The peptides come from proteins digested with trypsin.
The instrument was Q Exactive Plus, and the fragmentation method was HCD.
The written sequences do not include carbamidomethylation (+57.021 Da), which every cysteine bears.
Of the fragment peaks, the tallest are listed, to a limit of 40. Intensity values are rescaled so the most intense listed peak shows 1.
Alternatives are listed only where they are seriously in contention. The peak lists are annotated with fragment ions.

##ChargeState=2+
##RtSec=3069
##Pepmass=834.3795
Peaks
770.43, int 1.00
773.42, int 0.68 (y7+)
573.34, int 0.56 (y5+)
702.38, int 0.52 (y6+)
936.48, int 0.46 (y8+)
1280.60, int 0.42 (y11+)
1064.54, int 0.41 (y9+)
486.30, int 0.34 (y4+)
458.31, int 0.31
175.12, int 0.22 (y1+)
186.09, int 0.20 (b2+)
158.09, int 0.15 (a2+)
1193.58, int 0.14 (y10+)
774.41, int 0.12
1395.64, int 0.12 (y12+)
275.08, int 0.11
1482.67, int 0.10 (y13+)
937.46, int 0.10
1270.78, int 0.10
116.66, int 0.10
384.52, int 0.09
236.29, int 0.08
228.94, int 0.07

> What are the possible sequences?
NASDSEQYAESPTIR [99%]